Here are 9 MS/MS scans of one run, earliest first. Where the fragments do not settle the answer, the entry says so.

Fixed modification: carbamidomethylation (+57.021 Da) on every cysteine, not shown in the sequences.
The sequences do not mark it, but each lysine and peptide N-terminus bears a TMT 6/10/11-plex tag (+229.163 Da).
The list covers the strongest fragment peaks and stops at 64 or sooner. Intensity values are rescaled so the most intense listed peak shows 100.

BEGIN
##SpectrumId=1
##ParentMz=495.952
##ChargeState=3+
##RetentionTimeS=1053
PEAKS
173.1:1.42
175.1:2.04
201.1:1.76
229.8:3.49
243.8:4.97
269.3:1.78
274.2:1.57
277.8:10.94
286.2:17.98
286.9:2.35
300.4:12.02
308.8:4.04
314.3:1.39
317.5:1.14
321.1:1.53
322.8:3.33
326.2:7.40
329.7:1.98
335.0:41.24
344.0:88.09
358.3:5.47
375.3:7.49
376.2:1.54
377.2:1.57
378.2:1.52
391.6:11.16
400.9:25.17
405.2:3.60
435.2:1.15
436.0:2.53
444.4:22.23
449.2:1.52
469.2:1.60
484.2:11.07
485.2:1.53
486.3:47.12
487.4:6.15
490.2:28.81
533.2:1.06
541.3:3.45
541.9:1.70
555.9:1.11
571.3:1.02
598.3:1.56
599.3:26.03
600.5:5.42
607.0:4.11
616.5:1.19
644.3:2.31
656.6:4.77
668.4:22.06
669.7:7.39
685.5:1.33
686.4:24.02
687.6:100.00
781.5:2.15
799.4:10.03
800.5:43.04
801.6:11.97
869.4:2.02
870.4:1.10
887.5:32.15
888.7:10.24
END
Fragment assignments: 175.1 (y1 +R); 405.2 (y3 +MV); 308.8 (y5 2+ +T[-18.0106]Q); 344.0 (y6 2+ +A); 800.5 (y7 +L); 400.9 (y7 2+); 887.5 (y8 +S); 444.4 (y8 2+); 358.3 (b1 +Q); 486.3 (b2 +Q); 599.3 (b3 +I); 686.4 (b4 +S); 799.4 (b5 +L); 541.3 (b8 2+ +AT[-18.0106]Q); 607.0 (b9 2+ +M); 656.6 (b10 2+ +V); 869.4 (y8-H2O); 668.4 (b4-H2O); 781.5 (b5-H2O); 300.4 (b3 2+ or y5-NH3 2+); 490.2 (prec-H2O 3+); 487.4 (b2 M+1); 600.5 (b3 M+1); 801.6 (y7 M+1); 870.4 (y8-H2O M+1); 888.7 (y8 M+1)
Possible sequences:
1. QQISLAT[-18.0106]QMVR (confidence 0.90)
Formula: C61[13C]4H113N18[15N]O18S | Cleavages seen: 9 of 10 | Protein's organism: Homo sapiens

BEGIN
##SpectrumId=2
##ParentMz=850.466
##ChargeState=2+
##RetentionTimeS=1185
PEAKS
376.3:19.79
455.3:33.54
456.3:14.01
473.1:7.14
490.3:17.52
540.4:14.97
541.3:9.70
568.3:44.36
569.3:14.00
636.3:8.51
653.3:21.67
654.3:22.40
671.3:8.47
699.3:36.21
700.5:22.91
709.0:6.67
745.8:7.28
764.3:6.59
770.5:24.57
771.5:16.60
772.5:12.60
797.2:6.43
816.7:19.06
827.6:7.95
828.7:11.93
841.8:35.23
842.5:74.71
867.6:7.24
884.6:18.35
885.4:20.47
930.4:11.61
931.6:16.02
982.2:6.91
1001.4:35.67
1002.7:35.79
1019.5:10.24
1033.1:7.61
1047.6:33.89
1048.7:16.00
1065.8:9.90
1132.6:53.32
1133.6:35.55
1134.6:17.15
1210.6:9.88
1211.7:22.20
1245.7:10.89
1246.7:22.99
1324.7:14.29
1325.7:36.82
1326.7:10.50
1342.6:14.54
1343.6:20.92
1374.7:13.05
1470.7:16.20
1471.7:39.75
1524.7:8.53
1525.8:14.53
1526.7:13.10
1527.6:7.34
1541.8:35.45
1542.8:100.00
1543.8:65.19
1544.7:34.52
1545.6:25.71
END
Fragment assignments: 376.3 (y1 +K); 490.3 (y2 +N); 653.3 (y3 +Y); 930.4 (y5 +NY); 1001.4 (y6 +A); 1132.6 (y7 +M); 1245.7 (y8 +L); 455.3 (b2 +PQ); 568.3 (b3 +L); 699.3 (b4 +M); 770.5 (b5 +A); 884.6 (b6 +N); 1047.6 (b7 +Y); 1210.6 (b8 +Y); 1324.7 (b9 +N); 636.3 (y3-NH3); 867.6 (b6-NH3); 540.4 (a3); 671.3 (a4); 1019.5 (a7); 841.8 (prec-H2O 2+); 456.3 (b2 M+1); 569.3 (b3 M+1); 1048.7 (b7 M+1); 1133.6 (y7 M+1)
Possible sequences:
1. PQLMANYYNK (confidence 0.99)
Formula: C72[13C]8H124N16[15N]2O20S | Cleavages seen: 8 of 9 | Protein's organism: Homo sapiens

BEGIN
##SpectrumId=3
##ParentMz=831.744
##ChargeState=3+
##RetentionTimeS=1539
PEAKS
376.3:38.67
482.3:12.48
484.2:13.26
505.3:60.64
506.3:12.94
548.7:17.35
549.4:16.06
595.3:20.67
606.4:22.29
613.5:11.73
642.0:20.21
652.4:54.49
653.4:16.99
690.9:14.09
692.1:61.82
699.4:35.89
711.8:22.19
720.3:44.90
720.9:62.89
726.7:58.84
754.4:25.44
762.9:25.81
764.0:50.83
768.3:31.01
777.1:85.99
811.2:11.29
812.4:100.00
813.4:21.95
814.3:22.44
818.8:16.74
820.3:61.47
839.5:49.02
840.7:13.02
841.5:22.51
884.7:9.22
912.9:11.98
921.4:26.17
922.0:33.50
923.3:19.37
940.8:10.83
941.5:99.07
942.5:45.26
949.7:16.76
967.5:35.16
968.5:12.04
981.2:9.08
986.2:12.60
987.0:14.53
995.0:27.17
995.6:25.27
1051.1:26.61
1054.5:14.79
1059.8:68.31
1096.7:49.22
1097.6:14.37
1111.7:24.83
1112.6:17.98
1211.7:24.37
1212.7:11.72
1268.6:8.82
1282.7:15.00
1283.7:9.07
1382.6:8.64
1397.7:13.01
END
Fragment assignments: 376.3 (y1 +K); 505.3 (y2 +E); 652.4 (y3 +F); 812.4 (y4 +C); 941.5 (y5 +E); 1054.5 (y6 +L); 1111.7 (y7 +G); 613.5 (y8 2+ +N); 1282.7 (y9 +G); 642.0 (y9 2+); 1397.7 (y10 +N[+0.9840]); 699.4 (y10 2+); 764.0 (y11 2+ +E); 884.7 (y13 2+ +IQ); 482.3 (b2 +HD); 595.3 (b3 +I); 839.5 (b5 +MI); 967.5 (b6 +Q); 484.2 (b6 2+); 1096.7 (b7 +E); 548.7 (b7 2+); 1211.7 (b8 +N[+0.9840]); 606.4 (b8 2+); 1268.6 (b9 +G); 1382.6 (b10 +N); 692.1 (b10 2+); 720.3 (b11 2+ +G); 777.1 (b12 2+ +L); 841.5 (b13 2+ +E); 921.4 (b14 2+ +C); 995.0 (b15 2+ +F); 1059.8 (b16 2+ +E); 506.3 (y2 M+1); 653.4 (y3 M+1); 813.4 (y4 M+1); 840.7 (b5 M+1); 942.5 (y5 M+1); 968.5 (b6 M+1); 1097.6 (b7 M+1); 1112.6 (y7 M+1); 1212.7 (b8 M+1); 1283.7 (y9 M+1)
Possible sequences:
1. HDIMIQEN[+0.9840]GNGLECFEK (confidence 0.95)
Formula: C101[13C]8H171N25[15N]2O35S2 | Cleavages seen: 15 of 16 | Protein's organism: Homo sapiens

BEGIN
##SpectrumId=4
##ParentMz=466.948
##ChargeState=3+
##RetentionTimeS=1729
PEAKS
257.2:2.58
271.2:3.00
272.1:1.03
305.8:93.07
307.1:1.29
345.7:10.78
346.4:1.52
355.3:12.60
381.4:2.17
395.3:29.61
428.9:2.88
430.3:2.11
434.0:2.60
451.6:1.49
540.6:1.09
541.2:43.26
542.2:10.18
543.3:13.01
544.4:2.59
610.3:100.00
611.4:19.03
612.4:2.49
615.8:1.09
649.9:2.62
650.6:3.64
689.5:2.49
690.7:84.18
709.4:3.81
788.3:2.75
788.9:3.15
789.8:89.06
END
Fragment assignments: 257.2 (y5 2+); 610.3 (y6 +P); 305.8 (y6 2+); 709.4 (y7 +V); 355.3 (y7 2+); 428.9 (y8 2+ +F); 543.3 (b3 +SIL); 345.7 (b4 2+ +F); 395.3 (b5 2+ +V); 544.4 (b3 M+1); 611.4 (y6 M+1)
Possible sequences:
1. SILFVPT[-18.0106]SAPR (confidence 0.55)
2. SILFVPTS[-18.0106]APR (confidence 0.30)
Protein's organism: Homo sapiens

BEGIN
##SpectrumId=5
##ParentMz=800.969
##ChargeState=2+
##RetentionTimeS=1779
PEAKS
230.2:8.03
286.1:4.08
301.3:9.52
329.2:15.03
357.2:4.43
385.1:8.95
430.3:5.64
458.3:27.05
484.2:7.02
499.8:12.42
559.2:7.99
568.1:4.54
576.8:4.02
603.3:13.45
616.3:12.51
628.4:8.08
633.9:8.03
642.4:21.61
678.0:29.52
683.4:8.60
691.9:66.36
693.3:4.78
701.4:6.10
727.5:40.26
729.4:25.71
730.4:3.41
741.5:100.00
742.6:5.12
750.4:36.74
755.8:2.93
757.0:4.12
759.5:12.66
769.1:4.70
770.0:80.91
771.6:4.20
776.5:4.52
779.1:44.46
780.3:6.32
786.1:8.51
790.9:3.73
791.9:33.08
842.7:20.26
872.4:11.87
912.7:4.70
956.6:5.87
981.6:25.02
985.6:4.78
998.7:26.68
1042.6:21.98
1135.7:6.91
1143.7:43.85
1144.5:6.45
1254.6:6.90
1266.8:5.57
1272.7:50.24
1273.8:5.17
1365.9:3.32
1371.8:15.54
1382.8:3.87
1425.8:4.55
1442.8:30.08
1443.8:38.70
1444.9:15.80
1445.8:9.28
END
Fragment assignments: 603.3 (y6); 759.5 (y7 +R); 872.4 (y8 +L); 985.6 (y9 +I); 1042.6 (y10 +G); 1143.7 (y11 +T); 1272.7 (y12 +E); 329.2 (b1 +V); 458.3 (b2 +E); 559.2 (b3 +T); 616.3 (b4 +G); 729.4 (b5 +I); 842.7 (b6 +L); 998.7 (b7 +R); 499.8 (b7 2+); 642.4 (b10 2+ +PGM); 1382.8 (b11 +V); 691.9 (b11 2+); 741.5 (b12 2+ +V); 484.2 (y9-H2O 2+); 1254.6 (y12-H2O); 981.6 (b7-NH3); 1135.7 (b9-NH3); 1266.8 (b10-NH3); 1365.9 (b11-NH3); 301.3 (a1); 430.3 (a2); 701.4 (a5); 791.9 (prec-H2O 2+); 730.4 (b5 M+1); 1144.5 (y11 M+1); 1273.8 (y12 M+1)
Possible sequences:
1. VETGILRPGMVVT (confidence 0.99)
Formula: C68[13C]4H126N17[15N]O20S | Cleavages seen: 10 of 12 | Protein's organism: Homo sapiens

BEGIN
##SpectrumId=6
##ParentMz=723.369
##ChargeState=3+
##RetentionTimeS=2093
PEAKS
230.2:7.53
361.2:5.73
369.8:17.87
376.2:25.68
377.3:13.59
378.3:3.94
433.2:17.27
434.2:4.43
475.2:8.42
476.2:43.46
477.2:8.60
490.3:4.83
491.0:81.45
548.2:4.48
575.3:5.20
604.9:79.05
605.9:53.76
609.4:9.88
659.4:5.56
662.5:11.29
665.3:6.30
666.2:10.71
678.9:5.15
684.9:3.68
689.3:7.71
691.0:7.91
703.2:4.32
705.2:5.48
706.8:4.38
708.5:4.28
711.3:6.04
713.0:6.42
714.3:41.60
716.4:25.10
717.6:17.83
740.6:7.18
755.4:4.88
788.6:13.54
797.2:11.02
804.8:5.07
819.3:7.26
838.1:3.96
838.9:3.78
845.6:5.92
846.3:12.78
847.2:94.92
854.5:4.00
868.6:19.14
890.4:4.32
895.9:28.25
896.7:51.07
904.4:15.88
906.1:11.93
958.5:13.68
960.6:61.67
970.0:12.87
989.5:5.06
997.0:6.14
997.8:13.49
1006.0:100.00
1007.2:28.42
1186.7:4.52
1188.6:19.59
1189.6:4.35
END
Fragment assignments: no ion series assigned
Possible sequences: not identified

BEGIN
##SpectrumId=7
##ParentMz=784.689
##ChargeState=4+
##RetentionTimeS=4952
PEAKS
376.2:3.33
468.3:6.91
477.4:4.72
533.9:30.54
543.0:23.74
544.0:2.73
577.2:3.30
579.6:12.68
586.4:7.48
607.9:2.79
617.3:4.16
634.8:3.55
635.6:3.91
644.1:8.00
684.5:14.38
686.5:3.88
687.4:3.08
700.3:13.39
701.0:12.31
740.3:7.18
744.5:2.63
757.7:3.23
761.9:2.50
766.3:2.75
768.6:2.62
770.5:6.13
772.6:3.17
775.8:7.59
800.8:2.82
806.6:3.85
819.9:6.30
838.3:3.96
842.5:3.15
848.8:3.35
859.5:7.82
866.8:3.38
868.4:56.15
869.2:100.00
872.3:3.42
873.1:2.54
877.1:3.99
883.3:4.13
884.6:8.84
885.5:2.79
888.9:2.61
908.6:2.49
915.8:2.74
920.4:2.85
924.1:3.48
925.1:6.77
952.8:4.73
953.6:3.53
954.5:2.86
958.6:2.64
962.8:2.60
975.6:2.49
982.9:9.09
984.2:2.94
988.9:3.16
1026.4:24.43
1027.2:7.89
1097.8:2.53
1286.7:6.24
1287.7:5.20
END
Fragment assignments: 868.4 (y16 2+); 579.6 (y16 3+); 1026.4 (y19 2+ +SDI); 684.5 (b4); 543.0 (b8 2+); 1286.7 (b10 +SD); 700.3 (b11 2+ +I); 953.6 (b7-H2O); 884.6 (b6 or b15 2+); 982.9 (b17 2+ or y18 2+); 1287.7 (b10 M+1)
Possible sequences:
1. LLEVVTSISDIPTGIPVHLELASMTNR at M+1 (confidence 0.90)
Formula: C136[13C]4H237N34[15N]O43S | Cleavages seen: 4 of 26 | Protein's organism: Homo sapiens

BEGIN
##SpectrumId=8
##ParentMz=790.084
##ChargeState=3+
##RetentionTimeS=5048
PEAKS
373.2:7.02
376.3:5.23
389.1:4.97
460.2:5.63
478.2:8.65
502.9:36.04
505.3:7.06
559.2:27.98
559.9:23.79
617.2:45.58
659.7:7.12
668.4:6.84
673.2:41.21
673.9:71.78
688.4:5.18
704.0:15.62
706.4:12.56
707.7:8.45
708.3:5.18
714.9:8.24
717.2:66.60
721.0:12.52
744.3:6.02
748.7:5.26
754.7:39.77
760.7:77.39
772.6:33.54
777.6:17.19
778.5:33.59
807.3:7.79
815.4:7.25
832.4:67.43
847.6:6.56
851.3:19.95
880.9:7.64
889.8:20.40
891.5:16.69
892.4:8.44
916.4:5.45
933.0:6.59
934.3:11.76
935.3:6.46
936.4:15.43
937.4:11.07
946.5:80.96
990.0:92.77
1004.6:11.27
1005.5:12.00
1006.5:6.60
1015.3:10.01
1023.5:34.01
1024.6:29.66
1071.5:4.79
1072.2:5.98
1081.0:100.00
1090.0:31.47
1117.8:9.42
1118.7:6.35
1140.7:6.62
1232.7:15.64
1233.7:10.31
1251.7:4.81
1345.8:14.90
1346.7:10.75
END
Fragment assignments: 478.2 (y5); 706.4 (y7 +DL); 807.3 (y8 +T); 936.4 (y9 +E); 1023.5 (y10 +S); 1251.7 (y12 +DI); 744.3 (b6); 891.5 (b7 +F); 1004.6 (b8 +L); 1117.8 (b9 +L); 1232.7 (b10 +D); 617.2 (b10 2+); 1345.8 (b11 +I); 673.9 (b11 2+); 717.2 (b12 2+ +S); 832.4 (b14 2+ +ET); 889.8 (b15 2+ +D); 946.5 (b16 2+ +L); 990.0 (b17 2+ +S); 1090.0 (b19 2+ +SL); 373.2 (y4-H2O); 460.2 (y5-H2O); 688.4 (y7-H2O); 1005.5 (y10-H2O); 772.6 (b13-H2O 2+); 892.4 (b7 M+1); 937.4 (y9 M+1); 1006.5 (y10-H2O M+1); 1118.7 (b9 M+1); 1233.7 (b10 M+1); 1346.7 (b11 M+1)
Possible sequences:
1. LGSAADFLLDISETDLSSLTA (confidence 0.90)
Formula: C101[13C]4H171N22[15N]O38 | Cleavages seen: 13 of 20 | Protein's organism: Homo sapiens

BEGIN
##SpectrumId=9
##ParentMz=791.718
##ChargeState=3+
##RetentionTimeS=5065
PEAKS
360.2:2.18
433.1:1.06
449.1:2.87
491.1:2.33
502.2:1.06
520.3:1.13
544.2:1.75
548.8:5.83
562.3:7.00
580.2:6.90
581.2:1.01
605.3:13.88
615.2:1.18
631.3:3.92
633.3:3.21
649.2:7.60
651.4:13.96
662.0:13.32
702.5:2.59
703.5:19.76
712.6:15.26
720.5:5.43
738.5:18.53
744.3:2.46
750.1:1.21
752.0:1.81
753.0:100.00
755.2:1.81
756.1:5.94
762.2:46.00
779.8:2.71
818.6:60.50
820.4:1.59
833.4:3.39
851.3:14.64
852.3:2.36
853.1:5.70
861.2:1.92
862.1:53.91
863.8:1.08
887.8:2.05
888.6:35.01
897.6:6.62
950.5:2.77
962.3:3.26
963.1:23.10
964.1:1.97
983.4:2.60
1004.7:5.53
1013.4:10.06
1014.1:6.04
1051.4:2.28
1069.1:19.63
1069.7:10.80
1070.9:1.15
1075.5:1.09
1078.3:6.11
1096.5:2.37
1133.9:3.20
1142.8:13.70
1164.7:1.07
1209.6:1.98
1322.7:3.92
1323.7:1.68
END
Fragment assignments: 449.1 (y4); 580.2 (y5 +M); 651.4 (y6 +A); 738.5 (y7 +S); 851.3 (y8 +L); 950.5 (y9 +V); 1051.4 (y10 +T); 1164.7 (y11 +I); 983.4 (b6); 1096.5 (b7 +I); 605.3 (b8 2+ +L); 1322.7 (b9 +I); 662.0 (b9 2+); 712.6 (b10 2+ +T); 762.2 (b11 2+ +V); 818.6 (b12 2+ +L); 862.1 (b13 2+ +S); 897.6 (b14 2+ +A); 963.1 (b15 2+ +M); 1013.4 (b16 2+ +T); 1142.8 (b18 2+ +EE); 562.3 (y5-H2O); 633.3 (y6-H2O); 720.5 (y7-H2O); 833.4 (y8-H2O); 703.5 (b10-H2O 2+); 753.0 (b11-H2O 2+); 853.1 (b13-H2O 2+); 888.6 (b14-H2O 2+); 1004.7 (b16-H2O 2+); 1069.1 (b17-H2O 2+); 581.2 (y5 M+1); 852.3 (y8 M+1); 1323.7 (b9 M+1)
Possible sequences:
1. YDCGEEILITVLSAMTEEA (confidence 0.90)
Formula: C99[13C]4H166N21[15N]O37S2 | Cleavages seen: 12 of 18

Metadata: The specimen is from Homo sapiens. The sample: material: cell line lysate. enzyme=trypsin. Measured on Orbitrap Fusion (CID). Fragment m/z values are accurate only to about 0.5.